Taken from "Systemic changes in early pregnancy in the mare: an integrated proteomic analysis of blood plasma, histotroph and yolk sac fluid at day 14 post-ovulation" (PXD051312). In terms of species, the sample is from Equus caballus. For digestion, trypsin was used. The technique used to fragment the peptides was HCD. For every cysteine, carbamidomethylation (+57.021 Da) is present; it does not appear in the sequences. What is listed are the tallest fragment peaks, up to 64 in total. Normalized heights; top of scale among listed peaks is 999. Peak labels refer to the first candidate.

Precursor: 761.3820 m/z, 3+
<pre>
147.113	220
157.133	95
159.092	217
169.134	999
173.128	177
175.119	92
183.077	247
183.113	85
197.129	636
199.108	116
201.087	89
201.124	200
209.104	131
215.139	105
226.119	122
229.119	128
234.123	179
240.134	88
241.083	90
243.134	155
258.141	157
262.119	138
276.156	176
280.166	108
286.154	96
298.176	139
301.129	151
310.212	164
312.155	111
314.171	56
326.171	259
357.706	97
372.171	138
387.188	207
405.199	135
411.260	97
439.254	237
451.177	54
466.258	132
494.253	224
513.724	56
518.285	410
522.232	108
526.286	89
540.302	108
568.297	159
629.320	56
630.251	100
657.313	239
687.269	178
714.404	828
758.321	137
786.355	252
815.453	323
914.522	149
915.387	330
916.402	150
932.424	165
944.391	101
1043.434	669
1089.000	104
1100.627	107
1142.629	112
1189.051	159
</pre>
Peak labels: 147.113 (y1+), 276.156 (y2+), 405.199 (y3+), 518.285 (y4+), 714.404 (y6+), 357.706 (y6++), 815.453 (y7+), 914.522 (y8+), 1142.629 (y10+), 286.154 (b2+), 494.253 (b4+), 657.313 (b5+), 786.355 (b6+), 522.232 (b8++), 258.141 (y2-H2O+), 387.188 (y3-H2O+), 513.724 (b8-NH3++), 466.258 (a4+), 629.320 (a5+), 280.166 (VTP-H2O internal), 298.176 (VTP internal), 310.212 (PVL internal), 326.171 (PVE internal), 411.260 (TPVL internal), 439.254 (PVLE internal), 526.286 (PVEVT internal), 568.297 (PVLEE internal), 159.092 (imm. W)
Best hit: VWAHYEEQPVEVTPVLEEK
Assignment confidence: 99%
Molecular formula: C105H156N24O33 | Calculated monoisotopic mass: 2281.1267 Da | Precursor mass error: -1.1 ppm | Bonds covered: 13 of 18 | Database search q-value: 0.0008 | Order taken from the database: V1-W2, A3-H4, E7-Q8, V10-E11, P14-V15